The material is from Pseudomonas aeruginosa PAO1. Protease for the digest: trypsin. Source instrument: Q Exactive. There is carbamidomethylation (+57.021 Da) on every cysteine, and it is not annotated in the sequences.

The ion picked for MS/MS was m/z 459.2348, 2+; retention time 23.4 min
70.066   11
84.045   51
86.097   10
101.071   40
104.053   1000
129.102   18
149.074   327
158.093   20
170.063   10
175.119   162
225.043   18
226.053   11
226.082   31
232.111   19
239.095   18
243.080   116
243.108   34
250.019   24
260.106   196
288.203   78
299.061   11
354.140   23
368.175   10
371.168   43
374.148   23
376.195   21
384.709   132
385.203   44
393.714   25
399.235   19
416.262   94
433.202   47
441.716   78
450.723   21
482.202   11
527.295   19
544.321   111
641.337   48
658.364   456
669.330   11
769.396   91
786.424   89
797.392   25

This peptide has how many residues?
7 residues long.

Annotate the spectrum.
| m/z | ion |
|---|---|
| 84.045 | imm Q-17 |
| 86.097 | imm L/I |
| 101.071 | imm Q |
| 104.053 | imm M |
| 158.093 | y1-17 |
| 175.119 | y1 |
| 232.111 | a2 |
| 243.080 | b2-17 |
| 243.108 | int(QN) |
| 260.106 | b2 |
| 288.203 | y2 |
| 371.168 | int(QNQ) |
| 374.148 | b3 |
| 385.203 | y6-17^2 |
| 393.714 | y6^2 |
| 399.235 | y3-17 |
| 416.262 | y3 |
| 450.723 | precursor-17^2 |
| 527.295 | y4-17 |
| 544.321 | y4 |
| 641.337 | y5-17 |
| 658.364 | y5 |
| 769.396 | y6-17 |
| 786.424 | y6 |

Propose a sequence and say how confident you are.
MQNQQIR (99%)

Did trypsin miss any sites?
Missed sites: 0.

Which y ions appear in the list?
y1, y2, y3, y4, y5 and y6.

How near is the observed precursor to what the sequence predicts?
Theoretical m/z = 459.2347, thus error = +0.2 ppm.